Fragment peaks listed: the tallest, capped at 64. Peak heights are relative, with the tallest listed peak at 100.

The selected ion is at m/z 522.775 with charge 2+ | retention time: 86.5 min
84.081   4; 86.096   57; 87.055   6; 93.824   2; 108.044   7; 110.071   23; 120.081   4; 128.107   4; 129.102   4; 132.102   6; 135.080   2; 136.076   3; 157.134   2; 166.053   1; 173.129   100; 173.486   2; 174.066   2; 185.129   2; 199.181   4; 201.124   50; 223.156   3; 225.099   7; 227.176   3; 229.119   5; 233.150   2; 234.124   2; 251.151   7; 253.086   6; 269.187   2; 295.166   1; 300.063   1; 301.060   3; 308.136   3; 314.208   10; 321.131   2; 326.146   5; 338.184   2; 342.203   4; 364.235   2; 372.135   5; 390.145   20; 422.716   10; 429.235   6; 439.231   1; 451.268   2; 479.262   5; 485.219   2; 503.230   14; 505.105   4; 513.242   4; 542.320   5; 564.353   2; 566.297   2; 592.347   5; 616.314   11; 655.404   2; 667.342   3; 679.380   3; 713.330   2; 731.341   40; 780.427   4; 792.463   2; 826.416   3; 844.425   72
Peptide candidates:
  SLLDILHSM(+15.99) | 0.99
Mods: oxidation on M9
Chemical formula: C45H77N11O15S
Intensity explained: 86%
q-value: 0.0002
Measured neutral mass: 1043.535 Da
Residues whose order the peaks leave open: none
Marked peaks: 86.096 -> immonium L/I, 110.071 -> immonium H, 166.053 -> y1, 173.129 -> a2, 199.181 -> internal LL-CO, 201.124 -> b2, 223.156 -> internal LH-CO, 225.099 -> internal HS, 227.176 -> internal LL, 229.119 -> internal LD, 251.151 -> internal LH, 253.086 -> y2, 314.208 -> b3, 326.146 -> y3-CH4SO, 338.184 -> internal LHS, 342.203 -> internal LLD, 364.235 -> internal ILH, 372.135 -> y3-H2O, 390.145 -> y3, 422.716 -> y7++, 429.235 -> b4, 439.231 -> y4-CH4SO, 451.268 -> internal ILHS, 479.262 -> y8++, 485.219 -> y4-H2O, 503.230 -> y4, 542.320 -> b5, 616.314 -> y5, 655.404 -> b6, 667.342 -> y6-CH4SO, 713.330 -> y6-H2O, 731.341 -> y6, 780.427 -> y7-CH4SO, 792.463 -> b7, 826.416 -> y7-H2O, 844.425 -> y7

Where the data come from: Species of origin: Homo sapiens. Take into account that no protease digestion was applied to these peptides. The instrument in this experiment was Orbitrap Fusion; ions were fragmented by HCD.